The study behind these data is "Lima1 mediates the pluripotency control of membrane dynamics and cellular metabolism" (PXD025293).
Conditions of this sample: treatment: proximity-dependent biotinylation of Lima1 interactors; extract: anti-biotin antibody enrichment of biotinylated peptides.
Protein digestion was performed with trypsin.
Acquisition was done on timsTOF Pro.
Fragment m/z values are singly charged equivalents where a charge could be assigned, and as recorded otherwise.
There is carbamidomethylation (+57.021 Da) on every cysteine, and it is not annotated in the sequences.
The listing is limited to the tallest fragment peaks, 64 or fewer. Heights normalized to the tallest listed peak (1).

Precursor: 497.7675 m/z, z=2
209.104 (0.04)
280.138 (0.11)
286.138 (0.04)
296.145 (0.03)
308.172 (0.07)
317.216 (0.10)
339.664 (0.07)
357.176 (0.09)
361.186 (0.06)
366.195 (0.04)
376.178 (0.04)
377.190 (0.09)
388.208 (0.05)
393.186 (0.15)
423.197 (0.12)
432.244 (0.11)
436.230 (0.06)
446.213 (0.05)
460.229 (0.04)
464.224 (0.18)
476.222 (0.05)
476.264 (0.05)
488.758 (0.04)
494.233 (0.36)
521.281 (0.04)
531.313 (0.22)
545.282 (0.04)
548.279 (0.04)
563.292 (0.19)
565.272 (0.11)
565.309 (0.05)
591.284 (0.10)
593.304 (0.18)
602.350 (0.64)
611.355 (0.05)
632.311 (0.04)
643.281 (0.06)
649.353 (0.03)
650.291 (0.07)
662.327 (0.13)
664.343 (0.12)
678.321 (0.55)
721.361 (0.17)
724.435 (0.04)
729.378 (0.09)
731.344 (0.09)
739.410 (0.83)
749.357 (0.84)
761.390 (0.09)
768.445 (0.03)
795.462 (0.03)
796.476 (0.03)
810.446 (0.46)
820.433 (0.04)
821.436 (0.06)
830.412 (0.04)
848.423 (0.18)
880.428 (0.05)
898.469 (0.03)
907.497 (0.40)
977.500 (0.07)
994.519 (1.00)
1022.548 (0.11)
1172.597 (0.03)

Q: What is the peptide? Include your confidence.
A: SPAHAVDAVK, 0.99

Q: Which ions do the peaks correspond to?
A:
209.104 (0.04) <int(AH)>
280.138 (0.11) <int(AHA)>
286.138 (0.04) <int(AVD)>
296.145 (0.03) <?>
308.172 (0.07) <int(HAV)>
317.216 (0.10) <y3>
339.664 (0.07) <b7^2+>
357.176 (0.09) <int(AVDA)>
361.186 (0.06) <?>
366.195 (0.04) <?>
376.178 (0.04) <?>
377.190 (0.09) <int(PAHA)>
388.208 (0.05) <?>
393.186 (0.15) <b4>
423.197 (0.12) <int(HAVD)>
432.244 (0.11) <y4>
436.230 (0.06) <a5>
446.213 (0.05) <b5-H2O>
460.229 (0.04) <?>
464.224 (0.18) <b5>
476.222 (0.05) <?>
476.264 (0.05) <int(PAHAV)>
488.758 (0.04) <parent-H2O^2+>
494.233 (0.36) <?>
521.281 (0.04) <?>
531.313 (0.22) <y5>
545.282 (0.04) <b6-H2O>
548.279 (0.04) <?>
563.292 (0.19) <b6>
565.272 (0.11) <?>
565.309 (0.05) <?>
591.284 (0.10) <int(PAHAVD)>
593.304 (0.18) <?>
602.350 (0.64) <y6>
611.355 (0.05) <?>
632.311 (0.04) <?>
643.281 (0.06) <?>
649.353 (0.03) <?>
650.291 (0.07) <?>
662.327 (0.13) <?>
664.343 (0.12) <?>
678.321 (0.55) <b7>
721.361 (0.17) <a8>
724.435 (0.04) <?>
729.378 (0.09) <?>
731.344 (0.09) <b8-H2O>
739.410 (0.83) <y7>
749.357 (0.84) <b8>
761.390 (0.09) <?>
768.445 (0.03) <?>
795.462 (0.03) <?>
796.476 (0.03) <?>
810.446 (0.46) <y8>
820.433 (0.04) <a9>
821.436 (0.06) <?>
830.412 (0.04) <b9-H2O>
848.423 (0.18) <b9>
880.428 (0.05) <?>
898.469 (0.03) <?>
907.497 (0.40) <y9>
977.500 (0.07) <?>
994.519 (1.00) <?>
1022.548 (0.11) <?>
1172.597 (0.03) <?>

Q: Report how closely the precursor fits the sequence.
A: The calculated m/z comes out at 497.7694, for an error of -3.9 ppm.

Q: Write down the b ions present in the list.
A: b4, b5, b6, b7, b8 and b9.